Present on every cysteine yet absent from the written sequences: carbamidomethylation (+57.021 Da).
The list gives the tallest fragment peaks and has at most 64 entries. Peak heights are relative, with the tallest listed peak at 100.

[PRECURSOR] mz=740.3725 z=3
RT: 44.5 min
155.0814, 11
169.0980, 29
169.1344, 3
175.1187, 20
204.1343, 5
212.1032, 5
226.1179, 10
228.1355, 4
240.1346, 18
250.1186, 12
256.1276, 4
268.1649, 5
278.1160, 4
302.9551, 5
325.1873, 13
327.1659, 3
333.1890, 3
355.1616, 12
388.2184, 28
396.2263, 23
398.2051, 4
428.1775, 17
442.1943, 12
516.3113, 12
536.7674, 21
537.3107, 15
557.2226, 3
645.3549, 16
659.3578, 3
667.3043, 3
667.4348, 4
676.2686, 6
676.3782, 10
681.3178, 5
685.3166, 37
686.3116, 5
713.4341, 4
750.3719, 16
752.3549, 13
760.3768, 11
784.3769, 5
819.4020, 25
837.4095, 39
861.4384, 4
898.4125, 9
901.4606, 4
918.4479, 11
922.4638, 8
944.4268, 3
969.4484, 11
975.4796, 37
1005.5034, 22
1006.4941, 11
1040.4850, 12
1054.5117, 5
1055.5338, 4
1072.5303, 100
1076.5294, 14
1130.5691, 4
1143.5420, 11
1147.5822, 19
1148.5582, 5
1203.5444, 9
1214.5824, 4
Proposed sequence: APVQPQQ(deam)SPAAAPGGTDEKPSGK
Confidence: 50%
Competing matches: APVQPQ(deam)QSPAAAPGGTDEKPSGK 45%
Neutral mass: 2218.096 Da
Peak identities (first sequence):
- internal PG, 155.0814
- b2, 169.0980
- y2, 204.1343
- internal PGG, 212.1032
- internal QP, 226.1179
- internal VQ, 228.1355
- internal PAA, 240.1346
- internal SPA, 256.1276
- b3, 268.1649
- internal PVQ, 325.1873
- internal SPAA, 327.1659
- internal PQQ(deam), 355.1616
- y4, 388.2184
- b4, 396.2263
- internal PGGTD, 428.1775
- internal PQQ(deam)S, 442.1943
- y5, 516.3113
- y11++, 536.7674
- internal PGGTDE, 557.2226
- y6, 645.3549
- b7, 750.3719
- y7, 760.3768
- b8-H2O, 819.4020
- b8, 837.4095
- y8, 861.4384
- y9, 918.4479
- y10, 975.4796
- b10, 1005.5034
- y11-H2O, 1054.5117
- y11, 1072.5303
- b11, 1076.5294
- b12-NH3, 1130.5691
- y12, 1143.5420
- b12, 1147.5822
- y13, 1214.5824

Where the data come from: Taxon: Homo sapiens. Conditions of this sample: material: cell line; strain: HEYA8. The proteins underwent trypsin digestion. Fragmentation used: HCD.